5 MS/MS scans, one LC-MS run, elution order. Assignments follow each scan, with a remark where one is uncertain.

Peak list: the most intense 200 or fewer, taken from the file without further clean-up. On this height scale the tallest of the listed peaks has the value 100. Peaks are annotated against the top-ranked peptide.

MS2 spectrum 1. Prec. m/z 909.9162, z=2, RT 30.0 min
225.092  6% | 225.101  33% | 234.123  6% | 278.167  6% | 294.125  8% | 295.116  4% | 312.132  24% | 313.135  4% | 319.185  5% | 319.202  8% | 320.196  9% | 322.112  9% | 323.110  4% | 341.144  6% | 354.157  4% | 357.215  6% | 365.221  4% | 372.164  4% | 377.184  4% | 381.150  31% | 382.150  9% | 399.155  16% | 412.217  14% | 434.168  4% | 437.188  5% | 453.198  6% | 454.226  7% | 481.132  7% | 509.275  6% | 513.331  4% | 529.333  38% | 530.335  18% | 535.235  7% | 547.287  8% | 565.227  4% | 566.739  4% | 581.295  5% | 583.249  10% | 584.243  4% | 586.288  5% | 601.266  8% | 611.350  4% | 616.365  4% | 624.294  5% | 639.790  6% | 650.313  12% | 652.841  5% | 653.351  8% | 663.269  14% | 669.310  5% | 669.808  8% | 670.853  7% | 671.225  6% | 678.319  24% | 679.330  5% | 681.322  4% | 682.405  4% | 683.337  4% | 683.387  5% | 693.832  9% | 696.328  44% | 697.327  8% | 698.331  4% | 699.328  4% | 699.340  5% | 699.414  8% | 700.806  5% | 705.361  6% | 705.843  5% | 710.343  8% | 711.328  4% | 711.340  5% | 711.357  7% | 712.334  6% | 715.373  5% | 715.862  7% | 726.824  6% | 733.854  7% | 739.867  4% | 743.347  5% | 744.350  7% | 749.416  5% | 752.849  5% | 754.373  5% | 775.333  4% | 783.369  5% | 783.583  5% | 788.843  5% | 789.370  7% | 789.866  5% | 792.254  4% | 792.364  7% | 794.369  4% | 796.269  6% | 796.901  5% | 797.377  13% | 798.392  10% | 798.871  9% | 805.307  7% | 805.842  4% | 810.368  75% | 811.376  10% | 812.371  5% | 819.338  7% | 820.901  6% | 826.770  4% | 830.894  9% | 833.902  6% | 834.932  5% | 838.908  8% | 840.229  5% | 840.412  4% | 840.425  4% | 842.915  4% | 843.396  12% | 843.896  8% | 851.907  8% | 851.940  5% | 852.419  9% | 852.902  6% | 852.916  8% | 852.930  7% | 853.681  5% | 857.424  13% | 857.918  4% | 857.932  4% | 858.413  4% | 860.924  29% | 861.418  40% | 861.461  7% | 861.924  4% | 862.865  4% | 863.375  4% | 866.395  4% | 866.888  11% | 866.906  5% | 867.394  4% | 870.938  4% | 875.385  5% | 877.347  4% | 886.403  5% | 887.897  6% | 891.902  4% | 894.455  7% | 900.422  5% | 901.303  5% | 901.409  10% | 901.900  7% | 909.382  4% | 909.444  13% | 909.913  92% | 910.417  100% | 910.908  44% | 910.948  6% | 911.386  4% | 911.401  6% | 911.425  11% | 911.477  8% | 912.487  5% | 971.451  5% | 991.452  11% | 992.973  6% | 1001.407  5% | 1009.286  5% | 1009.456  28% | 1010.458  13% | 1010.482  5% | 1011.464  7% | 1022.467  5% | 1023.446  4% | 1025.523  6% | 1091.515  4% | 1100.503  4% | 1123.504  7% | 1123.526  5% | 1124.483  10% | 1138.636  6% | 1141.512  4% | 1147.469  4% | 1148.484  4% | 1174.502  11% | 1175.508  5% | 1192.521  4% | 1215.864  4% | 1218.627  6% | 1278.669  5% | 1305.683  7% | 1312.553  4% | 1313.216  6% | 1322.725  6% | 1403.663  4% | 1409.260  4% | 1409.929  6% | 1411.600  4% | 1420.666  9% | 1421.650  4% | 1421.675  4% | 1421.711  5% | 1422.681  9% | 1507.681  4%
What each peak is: 225.10: b2, 294.13: b3-H2O, 312.13: b3, 313.14: b3 isotope, 319.20: y3, 381.15: b4-H2O, 382.15: b4-H2O isotope, 399.16: b4, 412.22: int. PSLN, 481.13: int. PDT[Phospho]S, 529.33: y5, 530.34: y5 isotope, 565.23: b6-H2O, 583.25: b6, 616.37: y6, 624.29: int. PSLNPD, 678.32: b7-H2O, 696.33: b7, 697.33: b7 isotope, 698.33: b7 2nd isotope, 699.41: y7-H3PO4, 705.36: y14-H3PO4²⁺, 789.37: y15-NH3²⁺, 789.87: y15-NH3²⁺ isotope, 792.36: b8-H2O, 797.38: y7, 810.37: b8, 811.38: b8 isotope, 860.92: prec-H3PO4²⁺, 861.42: prec-H3PO4²⁺ isotope, 861.92: prec-H3PO4²⁺ 2nd isotope, 866.40: y16²⁺, 901.41: prec-NH3²⁺, 909.91: prec²⁺, 910.42: prec²⁺ isotope, 991.45: y9-H2O, 1009.46: y9, 1010.46: y9 isotope, 1011.46: y9 2nd isotope, 1022.47: b10, 1025.52: y10-H3PO4, 1123.50: y10, 1192.52: b12-H3PO4, 1403.66: y13-NH3, 1420.67: y13, 1421.68: y13 isotope, 1507.68: y14
Sequences that fit: {"SHSSPSLNPDT[Phospho]SPITAK": "confident"}
Molecular formula: C73H120N21O31P | Calculated monoisotopic mass: 1817.8197 Da | Intensity explained: 47% | Bonds covered: 11 of 16 | Organism: Homo sapiens | Neutral mass: 1817.818 Da

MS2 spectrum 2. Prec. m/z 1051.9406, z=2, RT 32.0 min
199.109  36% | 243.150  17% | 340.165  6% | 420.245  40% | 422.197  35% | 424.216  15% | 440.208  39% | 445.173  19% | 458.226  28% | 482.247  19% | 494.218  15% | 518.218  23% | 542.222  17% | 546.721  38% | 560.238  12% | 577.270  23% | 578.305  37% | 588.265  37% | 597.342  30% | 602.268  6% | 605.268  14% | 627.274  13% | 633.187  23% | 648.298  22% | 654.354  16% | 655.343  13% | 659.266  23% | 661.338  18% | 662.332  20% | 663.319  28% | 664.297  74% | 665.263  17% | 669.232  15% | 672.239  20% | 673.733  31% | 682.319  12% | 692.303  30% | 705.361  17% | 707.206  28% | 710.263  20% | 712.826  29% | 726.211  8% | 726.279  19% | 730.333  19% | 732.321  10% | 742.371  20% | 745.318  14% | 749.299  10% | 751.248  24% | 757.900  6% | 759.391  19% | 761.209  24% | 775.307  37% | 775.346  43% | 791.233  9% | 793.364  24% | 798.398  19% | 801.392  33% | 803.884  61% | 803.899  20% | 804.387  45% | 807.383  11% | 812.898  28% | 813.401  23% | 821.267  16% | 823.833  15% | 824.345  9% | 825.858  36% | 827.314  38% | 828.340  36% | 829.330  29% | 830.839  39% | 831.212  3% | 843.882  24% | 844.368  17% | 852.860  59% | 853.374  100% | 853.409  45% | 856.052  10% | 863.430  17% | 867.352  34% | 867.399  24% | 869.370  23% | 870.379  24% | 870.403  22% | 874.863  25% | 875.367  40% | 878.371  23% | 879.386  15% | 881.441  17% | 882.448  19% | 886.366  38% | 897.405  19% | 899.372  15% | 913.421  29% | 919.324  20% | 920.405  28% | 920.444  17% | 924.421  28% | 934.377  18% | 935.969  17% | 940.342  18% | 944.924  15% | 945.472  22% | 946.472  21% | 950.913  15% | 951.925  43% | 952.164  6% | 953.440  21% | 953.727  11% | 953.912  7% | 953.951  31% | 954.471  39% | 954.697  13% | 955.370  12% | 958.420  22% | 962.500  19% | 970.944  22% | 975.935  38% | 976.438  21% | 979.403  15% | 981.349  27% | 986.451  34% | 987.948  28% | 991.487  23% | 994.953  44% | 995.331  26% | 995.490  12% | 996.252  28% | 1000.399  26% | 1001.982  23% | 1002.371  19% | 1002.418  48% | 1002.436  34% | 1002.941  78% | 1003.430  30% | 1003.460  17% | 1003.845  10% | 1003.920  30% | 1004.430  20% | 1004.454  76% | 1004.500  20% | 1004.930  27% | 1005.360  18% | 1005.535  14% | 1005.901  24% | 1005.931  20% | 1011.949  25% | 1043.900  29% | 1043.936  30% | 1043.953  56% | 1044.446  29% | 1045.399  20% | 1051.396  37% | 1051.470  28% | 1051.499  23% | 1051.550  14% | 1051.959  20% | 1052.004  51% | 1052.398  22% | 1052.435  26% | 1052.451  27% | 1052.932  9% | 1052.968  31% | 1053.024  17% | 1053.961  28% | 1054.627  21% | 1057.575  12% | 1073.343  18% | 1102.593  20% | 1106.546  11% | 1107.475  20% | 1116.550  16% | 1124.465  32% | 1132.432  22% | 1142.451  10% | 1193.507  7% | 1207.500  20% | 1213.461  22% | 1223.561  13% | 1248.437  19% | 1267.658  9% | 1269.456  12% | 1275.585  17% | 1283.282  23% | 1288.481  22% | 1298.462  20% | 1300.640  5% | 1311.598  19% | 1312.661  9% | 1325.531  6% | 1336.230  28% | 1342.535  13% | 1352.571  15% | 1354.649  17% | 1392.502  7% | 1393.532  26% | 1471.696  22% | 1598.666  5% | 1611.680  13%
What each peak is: 199.11: b2, 458.23: b5, 597.34: y5-CH4SO, 654.35: b7, 661.34: y5, 801.39: y7-H3PO4, 828.34: y6, 878.37: b9, 881.44: b10-H3PO4, 882.45: b10-H3PO4 isotope, 899.37: y7, 1051.96: prec²⁺, 1106.55: b12-H3PO4
Sequences that fit: {"TPASTPVS[Phospho]GTPQAS[Phospho]PM[Oxidation]IER": "doubtful", "TPASTPVSGT[Phospho]PQAS[Phospho]PM[Oxidation]IER": "doubtful", "TPAS[Phospho]TPVSGTPQAS[Phospho]PM[Oxidation]IER": "doubtful", "TPAST[Phospho]PVSGTPQAS[Phospho]PM[Oxidation]IER": "doubtful"}
Organism: Homo sapiens | Neutral mass: 2101.867 Da

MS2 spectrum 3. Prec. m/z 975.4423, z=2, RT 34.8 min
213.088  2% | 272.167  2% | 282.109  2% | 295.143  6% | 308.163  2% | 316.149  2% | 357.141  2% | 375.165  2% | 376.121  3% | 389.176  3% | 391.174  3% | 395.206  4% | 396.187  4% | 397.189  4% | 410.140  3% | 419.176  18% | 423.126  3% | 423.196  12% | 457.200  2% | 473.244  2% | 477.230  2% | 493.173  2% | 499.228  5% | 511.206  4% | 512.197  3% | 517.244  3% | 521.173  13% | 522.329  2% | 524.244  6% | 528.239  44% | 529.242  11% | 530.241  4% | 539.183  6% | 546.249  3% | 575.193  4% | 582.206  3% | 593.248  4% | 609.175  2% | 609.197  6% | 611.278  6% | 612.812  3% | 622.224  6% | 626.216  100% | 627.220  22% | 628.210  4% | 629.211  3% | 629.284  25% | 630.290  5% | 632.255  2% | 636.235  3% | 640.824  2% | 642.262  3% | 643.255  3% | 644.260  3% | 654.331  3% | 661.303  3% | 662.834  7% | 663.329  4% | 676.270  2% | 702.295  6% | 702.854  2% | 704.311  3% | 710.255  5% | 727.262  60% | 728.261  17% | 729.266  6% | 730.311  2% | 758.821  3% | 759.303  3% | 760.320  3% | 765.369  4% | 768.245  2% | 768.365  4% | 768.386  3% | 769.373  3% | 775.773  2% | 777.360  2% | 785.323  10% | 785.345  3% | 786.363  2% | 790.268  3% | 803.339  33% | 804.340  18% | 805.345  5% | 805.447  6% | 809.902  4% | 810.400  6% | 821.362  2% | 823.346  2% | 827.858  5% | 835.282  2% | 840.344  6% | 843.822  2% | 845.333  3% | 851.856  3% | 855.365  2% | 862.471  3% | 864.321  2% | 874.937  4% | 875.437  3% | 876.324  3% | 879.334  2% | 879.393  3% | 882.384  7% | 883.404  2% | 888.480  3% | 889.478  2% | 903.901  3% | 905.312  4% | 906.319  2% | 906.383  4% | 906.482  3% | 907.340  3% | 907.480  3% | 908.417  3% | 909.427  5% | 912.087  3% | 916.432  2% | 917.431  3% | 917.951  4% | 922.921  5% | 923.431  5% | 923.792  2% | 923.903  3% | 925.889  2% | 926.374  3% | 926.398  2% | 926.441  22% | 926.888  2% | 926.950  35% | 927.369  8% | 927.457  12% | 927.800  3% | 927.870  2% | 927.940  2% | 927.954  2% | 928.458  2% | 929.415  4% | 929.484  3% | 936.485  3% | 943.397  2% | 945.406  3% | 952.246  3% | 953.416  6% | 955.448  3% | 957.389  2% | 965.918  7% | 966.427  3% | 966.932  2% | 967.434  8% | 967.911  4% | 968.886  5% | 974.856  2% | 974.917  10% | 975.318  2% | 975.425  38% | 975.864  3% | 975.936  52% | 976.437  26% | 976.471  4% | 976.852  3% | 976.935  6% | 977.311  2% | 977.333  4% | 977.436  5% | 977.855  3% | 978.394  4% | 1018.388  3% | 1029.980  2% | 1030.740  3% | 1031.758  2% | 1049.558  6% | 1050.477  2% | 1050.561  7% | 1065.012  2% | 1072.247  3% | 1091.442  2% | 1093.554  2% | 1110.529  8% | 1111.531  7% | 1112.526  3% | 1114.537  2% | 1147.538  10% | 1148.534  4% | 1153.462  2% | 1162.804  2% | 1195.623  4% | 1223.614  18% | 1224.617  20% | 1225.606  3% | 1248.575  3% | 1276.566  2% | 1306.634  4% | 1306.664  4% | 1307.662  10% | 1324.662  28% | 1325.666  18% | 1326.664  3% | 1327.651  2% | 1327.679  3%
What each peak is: 419.18: b4, 423.13: int. TPGS[Phospho], 499.23: b10²⁺, 521.17: int. PGS[Phospho]AQ, 522.33: int. PPLIT, 528.24: y6-H3PO4, 529.24: y6-H3PO4 isotope, 530.24: y6-H3PO4 2nd isotope, 609.20: y6-NH3, 626.22: y6, 627.22: y6 isotope, 629.28: y7-H3PO4, 630.29: y7-H3PO4 isotope, 662.83: b13²⁺, 702.30: b7, 727.26: y7, 728.26: y7 isotope, 729.27: y7 2nd isotope, 785.32: b8-H2O, 803.34: b8, 804.34: b8 isotope, 805.35: b8 2nd isotope, 809.90: b17-H3PO4²⁺, 810.40: b17-H3PO4²⁺ isotope, 840.34: y8, 882.38: b9-H2O, 922.92: b18²⁺, 926.44: prec-H3PO4²⁺, 926.95: prec-H3PO4²⁺ isotope, 927.46: prec-H3PO4²⁺ 2nd isotope, 953.42: y9, 1049.56: y11-H3PO4, 1050.48: y10, 1050.56: y11-H3PO4 isotope, 1110.53: b11, 1111.53: b11 isotope, 1112.53: b11 2nd isotope, 1147.54: y11, 1148.53: y11 isotope, 1195.62: a12, 1223.61: b12, 1224.62: b12 isotope, 1248.58: y12, 1306.66: b13-H2O, 1324.66: b13, 1325.67: b13 isotope, 1326.66: b13 2nd isotope
Sequences that fit: {"SGHHPGETPPLITPGS[Phospho]AQS": "confident"}
Molecular formula: C80H125N24O31P | Calculated monoisotopic mass: 1948.8680 Da | Intensity explained: 52% | Bonds covered: 9 of 18 | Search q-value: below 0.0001 | Organism: Homo sapiens | Neutral mass: 1948.870 Da

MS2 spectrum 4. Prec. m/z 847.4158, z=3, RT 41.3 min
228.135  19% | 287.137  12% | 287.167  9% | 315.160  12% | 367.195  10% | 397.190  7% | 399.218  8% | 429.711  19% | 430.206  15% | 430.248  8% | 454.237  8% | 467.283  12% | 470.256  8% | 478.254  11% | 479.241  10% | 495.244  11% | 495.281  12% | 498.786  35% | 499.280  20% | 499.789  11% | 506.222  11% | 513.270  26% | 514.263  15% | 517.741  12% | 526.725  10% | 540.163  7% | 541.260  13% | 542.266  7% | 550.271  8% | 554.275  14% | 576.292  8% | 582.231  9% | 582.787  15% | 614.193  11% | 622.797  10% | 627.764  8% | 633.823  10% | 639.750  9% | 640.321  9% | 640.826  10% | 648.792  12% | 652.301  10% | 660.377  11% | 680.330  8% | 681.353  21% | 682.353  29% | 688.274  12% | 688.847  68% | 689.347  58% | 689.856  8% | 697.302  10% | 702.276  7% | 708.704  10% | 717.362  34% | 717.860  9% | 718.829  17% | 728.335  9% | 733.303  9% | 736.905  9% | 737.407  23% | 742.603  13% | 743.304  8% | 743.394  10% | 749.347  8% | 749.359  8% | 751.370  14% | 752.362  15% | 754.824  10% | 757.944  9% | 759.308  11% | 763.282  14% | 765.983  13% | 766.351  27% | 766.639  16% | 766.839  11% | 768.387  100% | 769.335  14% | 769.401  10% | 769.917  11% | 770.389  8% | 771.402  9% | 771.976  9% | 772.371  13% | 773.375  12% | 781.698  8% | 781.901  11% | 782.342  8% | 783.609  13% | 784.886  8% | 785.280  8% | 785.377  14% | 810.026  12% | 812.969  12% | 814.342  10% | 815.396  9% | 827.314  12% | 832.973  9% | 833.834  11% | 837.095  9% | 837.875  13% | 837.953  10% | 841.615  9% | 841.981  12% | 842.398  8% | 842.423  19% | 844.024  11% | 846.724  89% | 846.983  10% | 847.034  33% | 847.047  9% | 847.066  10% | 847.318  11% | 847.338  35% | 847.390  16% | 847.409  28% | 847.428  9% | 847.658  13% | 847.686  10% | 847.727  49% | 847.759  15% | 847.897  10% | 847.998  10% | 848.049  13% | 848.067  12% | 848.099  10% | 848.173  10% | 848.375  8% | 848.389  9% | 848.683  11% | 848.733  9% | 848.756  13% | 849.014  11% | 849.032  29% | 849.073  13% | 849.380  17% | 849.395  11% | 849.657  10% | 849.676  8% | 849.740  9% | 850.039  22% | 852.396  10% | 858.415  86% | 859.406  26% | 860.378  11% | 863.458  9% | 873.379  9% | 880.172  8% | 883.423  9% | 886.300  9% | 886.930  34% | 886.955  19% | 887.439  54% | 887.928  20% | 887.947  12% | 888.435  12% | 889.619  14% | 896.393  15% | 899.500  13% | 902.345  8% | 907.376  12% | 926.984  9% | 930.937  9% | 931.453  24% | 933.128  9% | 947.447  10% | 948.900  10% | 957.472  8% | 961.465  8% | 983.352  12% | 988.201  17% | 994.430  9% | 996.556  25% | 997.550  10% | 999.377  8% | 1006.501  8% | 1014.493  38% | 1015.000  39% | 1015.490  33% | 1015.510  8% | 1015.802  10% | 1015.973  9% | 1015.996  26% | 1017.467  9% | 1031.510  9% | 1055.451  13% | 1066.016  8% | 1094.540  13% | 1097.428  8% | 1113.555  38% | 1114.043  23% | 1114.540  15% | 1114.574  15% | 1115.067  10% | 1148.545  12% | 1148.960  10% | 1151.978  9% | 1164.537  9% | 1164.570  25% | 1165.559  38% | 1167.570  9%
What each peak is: 228.14: b2, 287.17: a3, 315.16: b3, 367.20: int. PTPA, 429.71: y8²⁺, 430.25: y9-H3PO4²⁺, 479.24: y9²⁺, 513.27: b5, 582.79: y11-H2O²⁺, 640.32: y12²⁺, 640.83: y12²⁺ isotope, 680.33: y13-NH3²⁺, 681.35: b7, 688.85: y13²⁺, 689.35: y13²⁺ isotope, 717.36: y14²⁺, 717.86: y14²⁺ isotope, 751.37: b8-NH3, 768.39: b8, 772.37: y15-H2O²⁺, 837.95: y17-H3PO4²⁺, 858.42: y8, 886.93: y17²⁺, 887.44: y17²⁺ isotope, 887.95: y17²⁺ 2nd isotope, 957.47: y9, 961.47: b10-H2O, 1014.49: y20²⁺, 1015.00: y20²⁺ isotope, 1015.51: y20²⁺ 2nd isotope, 1113.56: y22²⁺, 1148.55: y23-NH3²⁺, 1164.57: b12, 1165.56: y11-NH3
Sequences that fit: {"NLSPTPASPNQGPPPQVPVS[Phospho]PGPPK": "fairly confident"}
Molecular formula: C110H175N30O37P | Calculated monoisotopic mass: 2539.2472 Da | Intensity explained: 29% | Bonds covered: 10 of 24 | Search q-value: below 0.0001 | Organism: Homo sapiens | Neutral mass: 2539.226 Da

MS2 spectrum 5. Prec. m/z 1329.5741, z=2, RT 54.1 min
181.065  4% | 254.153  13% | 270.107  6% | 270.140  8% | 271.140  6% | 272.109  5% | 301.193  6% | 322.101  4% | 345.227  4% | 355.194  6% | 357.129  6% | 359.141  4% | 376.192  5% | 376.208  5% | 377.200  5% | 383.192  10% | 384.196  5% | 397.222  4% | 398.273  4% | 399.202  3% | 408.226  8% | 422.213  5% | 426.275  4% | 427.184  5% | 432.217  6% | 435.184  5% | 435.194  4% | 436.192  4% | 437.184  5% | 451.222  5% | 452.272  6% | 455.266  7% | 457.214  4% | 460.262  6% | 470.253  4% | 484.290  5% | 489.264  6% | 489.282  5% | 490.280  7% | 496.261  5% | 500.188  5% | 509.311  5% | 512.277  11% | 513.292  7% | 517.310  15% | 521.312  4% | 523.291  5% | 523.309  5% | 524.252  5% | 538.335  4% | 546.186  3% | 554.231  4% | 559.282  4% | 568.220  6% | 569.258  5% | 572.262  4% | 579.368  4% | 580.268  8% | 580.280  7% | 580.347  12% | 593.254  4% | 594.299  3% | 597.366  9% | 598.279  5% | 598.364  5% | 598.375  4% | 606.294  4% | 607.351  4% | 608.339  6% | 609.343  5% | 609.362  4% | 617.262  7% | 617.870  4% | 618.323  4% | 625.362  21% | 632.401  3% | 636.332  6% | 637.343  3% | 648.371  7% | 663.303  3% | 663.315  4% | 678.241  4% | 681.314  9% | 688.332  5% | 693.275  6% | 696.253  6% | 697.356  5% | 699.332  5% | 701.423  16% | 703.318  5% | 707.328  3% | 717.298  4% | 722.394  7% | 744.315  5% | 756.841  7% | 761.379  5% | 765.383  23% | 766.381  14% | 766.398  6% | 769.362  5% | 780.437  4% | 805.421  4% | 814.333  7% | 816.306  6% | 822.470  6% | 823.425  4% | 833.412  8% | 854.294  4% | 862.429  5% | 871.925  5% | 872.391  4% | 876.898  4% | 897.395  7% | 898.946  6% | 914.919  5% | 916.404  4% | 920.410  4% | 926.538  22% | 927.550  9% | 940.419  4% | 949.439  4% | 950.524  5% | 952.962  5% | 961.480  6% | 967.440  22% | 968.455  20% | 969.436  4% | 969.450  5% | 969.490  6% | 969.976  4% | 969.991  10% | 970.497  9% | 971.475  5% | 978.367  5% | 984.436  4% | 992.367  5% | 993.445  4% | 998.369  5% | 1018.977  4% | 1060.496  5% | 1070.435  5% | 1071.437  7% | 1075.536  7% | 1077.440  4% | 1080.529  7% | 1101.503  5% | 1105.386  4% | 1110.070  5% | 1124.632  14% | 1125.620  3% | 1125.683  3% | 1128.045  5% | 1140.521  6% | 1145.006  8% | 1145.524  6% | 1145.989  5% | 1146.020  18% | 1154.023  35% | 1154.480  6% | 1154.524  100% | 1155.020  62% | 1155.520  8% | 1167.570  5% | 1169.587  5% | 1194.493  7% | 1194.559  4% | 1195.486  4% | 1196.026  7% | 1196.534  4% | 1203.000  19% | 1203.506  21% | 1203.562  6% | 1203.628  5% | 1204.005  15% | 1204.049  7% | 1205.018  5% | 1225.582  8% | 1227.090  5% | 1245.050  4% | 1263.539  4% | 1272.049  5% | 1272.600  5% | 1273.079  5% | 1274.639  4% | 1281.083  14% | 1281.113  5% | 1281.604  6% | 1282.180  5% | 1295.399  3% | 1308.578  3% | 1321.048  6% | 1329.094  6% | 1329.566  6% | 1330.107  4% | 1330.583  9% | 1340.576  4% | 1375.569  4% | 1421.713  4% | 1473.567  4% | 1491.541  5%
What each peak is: 254.15: b3, 270.11: int. PGD, 376.19: y3, 383.19: int. PGDL, 384.20: int. PGDL isotope, 408.23: b5, 489.28: y4, 598.28: int. PGDLSQ, 608.34: a7, 609.34: a7 isotope, 618.32: y5, 636.33: b7, 765.38: y6, 766.38: y6 isotope, 833.41: b9-H2O, 949.44: y8-H2O, 967.44: y8, 1080.53: y9, 1145.99: y20-NH3²⁺, 1154.02: y21-H3PO4²⁺, 1154.48: y20²⁺, 1167.57: y10, 1194.49: y21-NH3²⁺, 1203.00: y21²⁺, 1203.51: y21²⁺ isotope, 1203.56: y22-H3PO4²⁺, 1204.01: y21²⁺ 2nd isotope, 1321.05: prec-NH3²⁺, 1473.57: b14-H2O
Sequences that fit: {"GPVPGDLSQTS[Phospho]EDQSLSDFEISNR": "tentative", "GPVPGDLS[Phospho]QTSEDQSLSDFEISNR": "doubtful", "GPVPGDLSQT[Phospho]SEDQSLSDFEISNR": "doubtful", "GPVPGDLSQTSEDQS[Phospho]LSDFEISNR": "doubtful"}
Organism: Homo sapiens | Neutral mass: 2657.134 Da

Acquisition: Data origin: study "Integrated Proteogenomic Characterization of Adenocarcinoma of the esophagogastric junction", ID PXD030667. Organism(s): Homo sapiens. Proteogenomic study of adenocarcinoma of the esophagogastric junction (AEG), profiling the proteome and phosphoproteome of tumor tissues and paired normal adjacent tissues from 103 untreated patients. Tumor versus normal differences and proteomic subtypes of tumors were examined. The protease here was trypsin. Instrument: autoflex.